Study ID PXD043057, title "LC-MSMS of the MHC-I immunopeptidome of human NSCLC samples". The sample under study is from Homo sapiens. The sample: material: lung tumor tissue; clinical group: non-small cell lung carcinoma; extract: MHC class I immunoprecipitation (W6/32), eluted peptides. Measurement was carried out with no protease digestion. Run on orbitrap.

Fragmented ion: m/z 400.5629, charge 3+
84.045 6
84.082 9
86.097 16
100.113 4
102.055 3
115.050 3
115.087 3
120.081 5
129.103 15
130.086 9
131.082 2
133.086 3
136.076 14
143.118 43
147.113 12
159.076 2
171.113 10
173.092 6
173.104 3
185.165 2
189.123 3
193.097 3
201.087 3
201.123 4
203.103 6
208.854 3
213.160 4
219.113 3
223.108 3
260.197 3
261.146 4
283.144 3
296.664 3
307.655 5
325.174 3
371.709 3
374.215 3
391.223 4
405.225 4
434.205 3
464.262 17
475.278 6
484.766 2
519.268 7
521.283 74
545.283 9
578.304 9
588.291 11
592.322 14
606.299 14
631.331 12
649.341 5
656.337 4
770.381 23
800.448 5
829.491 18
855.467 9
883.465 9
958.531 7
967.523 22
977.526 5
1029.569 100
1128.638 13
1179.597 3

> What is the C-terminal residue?
Lysine, K.

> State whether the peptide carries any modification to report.
No, none to report.

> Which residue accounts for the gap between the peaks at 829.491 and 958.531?
The residue matching the gap of 129.040 is glutamate (E), residue mass 129.043.

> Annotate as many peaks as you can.
y1 +K = 147.113, y2 +L = 260.197, y7 = 829.491, y8 +E = 958.531, y9 +A = 1029.569, y10 +V = 1128.638, b2 +AV = 171.113, y1-H2O = 129.103, y1-NH3 = 130.086, a2 = 143.118, immonium E-H2O = 84.045, immonium K-NH3 = 84.082, immonium L/I = 86.097, immonium E = 102.055

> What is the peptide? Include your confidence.
AVAEVRAENLK
Estimated confidence: 99%

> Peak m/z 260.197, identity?
m/z: 260.197 | Ion: y2 | Description: the last 2 residues (LK), charge 1+

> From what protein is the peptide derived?
Nucleoprotein TPR (TPR, P12270), residues 775 to 785.